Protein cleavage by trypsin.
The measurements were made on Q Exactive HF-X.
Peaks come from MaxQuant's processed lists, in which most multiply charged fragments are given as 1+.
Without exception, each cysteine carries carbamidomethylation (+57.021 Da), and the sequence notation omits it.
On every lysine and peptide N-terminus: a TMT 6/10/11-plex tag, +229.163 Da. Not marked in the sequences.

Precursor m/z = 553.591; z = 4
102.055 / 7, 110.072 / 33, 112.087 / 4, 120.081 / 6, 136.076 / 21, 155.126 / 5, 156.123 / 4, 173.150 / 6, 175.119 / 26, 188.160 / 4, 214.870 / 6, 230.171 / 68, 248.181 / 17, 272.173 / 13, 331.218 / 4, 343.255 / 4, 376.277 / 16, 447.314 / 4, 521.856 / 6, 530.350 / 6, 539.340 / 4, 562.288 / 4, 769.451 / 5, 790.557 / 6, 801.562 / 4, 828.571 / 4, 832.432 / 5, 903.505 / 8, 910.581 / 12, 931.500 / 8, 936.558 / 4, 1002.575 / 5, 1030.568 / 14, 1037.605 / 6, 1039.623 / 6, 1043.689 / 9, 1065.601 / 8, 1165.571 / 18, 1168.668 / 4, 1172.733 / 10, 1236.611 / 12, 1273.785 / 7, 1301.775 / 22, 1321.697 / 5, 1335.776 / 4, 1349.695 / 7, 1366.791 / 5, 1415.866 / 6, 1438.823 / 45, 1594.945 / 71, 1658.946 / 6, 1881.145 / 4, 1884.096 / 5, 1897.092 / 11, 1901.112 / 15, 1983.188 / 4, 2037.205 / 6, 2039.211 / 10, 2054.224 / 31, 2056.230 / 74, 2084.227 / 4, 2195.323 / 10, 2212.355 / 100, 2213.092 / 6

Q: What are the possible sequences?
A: TLKLEEELHKQR
P(correct): 99%
Other contenders: nothing close

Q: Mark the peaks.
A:
mz,ion
230.171,whole tag
110.072,immonium H
175.119,y1
1301.775,b7
910.581,y5
1172.733,b6
1043.689,b5
102.055,immonium E
1273.785,a7
1039.623,y6
801.562,b3
1881.145,y11
331.218,b1
1168.668,y7
112.087,immonium R-NH3

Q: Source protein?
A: GRIP and coiled-coil domain-containing protein 1 (GCC1, Q96CN9), residues 578 to 589.

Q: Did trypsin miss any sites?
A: The count is 2, after K3 and K10.

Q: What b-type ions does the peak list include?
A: b1, b3, b5, b6 and b7.